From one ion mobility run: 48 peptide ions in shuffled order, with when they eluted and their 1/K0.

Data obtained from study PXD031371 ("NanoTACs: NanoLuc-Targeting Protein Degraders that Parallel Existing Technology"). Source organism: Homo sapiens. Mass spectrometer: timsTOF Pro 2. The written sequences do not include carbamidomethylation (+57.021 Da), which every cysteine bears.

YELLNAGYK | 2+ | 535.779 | 61.3 min | 0.850
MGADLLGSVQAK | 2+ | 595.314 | 68.5 min | 0.896
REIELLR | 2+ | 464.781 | 47.4 min | 0.821
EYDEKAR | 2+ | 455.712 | 21.6 min | 0.778
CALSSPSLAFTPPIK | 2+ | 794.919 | 89.7 min | 1.016
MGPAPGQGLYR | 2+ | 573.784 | 52.0 min | 0.865
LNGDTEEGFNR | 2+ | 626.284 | 41.0 min | 0.877
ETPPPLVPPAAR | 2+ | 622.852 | 59.3 min | 0.861
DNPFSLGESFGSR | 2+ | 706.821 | 87.9 min | 0.943
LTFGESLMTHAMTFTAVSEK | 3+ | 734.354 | 99.6 min | 0.974
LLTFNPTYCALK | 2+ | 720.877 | 86.7 min | 0.972
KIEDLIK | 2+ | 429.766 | 46.2 min | 0.783
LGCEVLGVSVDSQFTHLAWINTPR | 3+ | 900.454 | 104.5 min | 0.999
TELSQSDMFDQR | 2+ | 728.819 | 61.4 min | 0.968
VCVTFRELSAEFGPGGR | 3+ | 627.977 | 89.5 min | 0.819
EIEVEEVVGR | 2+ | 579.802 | 65.6 min | 0.879
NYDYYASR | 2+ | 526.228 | 42.0 min | 0.845
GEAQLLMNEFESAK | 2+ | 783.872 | 91.6 min | 1.011
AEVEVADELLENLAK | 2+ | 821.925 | 102.8 min | 1.047
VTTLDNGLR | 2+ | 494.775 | 44.5 min | 0.796
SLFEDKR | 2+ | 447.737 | 38.5 min | 0.775
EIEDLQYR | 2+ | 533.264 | 52.3 min | 0.847
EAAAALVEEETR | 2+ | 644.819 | 57.2 min | 0.935
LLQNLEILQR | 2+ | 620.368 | 84.2 min | 0.906
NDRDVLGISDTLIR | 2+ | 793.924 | 82.7 min | 1.030
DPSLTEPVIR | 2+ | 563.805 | 65.4 min | 0.847
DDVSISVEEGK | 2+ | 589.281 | 51.4 min | 0.849
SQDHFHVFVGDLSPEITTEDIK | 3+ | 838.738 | 91.0 min | 0.944
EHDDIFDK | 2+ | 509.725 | 39.0 min | 0.809
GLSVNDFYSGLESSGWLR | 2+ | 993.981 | 108.1 min | 1.119
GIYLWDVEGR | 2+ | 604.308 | 89.2 min | 0.906
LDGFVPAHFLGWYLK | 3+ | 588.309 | 106.5 min | 0.811
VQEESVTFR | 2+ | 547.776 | 45.7 min | 0.845
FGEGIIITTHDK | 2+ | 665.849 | 60.2 min | 0.983
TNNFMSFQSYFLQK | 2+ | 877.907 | 100.4 min | 1.063
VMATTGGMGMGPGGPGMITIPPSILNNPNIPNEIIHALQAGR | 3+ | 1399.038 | 115.2 min | 1.199
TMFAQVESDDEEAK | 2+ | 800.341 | 60.5 min | 1.038
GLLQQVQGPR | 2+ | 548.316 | 57.2 min | 0.849
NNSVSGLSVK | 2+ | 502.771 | 39.6 min | 0.824
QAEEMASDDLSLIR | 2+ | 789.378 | 79.1 min | 1.003
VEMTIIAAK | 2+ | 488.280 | 58.8 min | 0.819
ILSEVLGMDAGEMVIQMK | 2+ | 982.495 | 105.8 min | 1.186
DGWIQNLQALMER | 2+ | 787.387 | 109.9 min | 1.017
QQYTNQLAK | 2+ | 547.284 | 35.2 min | 0.873
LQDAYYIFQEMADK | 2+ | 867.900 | 99.0 min | 1.060
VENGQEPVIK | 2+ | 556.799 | 37.5 min | 0.843
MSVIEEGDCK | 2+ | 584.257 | 43.7 min | 0.867
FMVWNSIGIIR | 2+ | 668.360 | 100.7 min | 0.936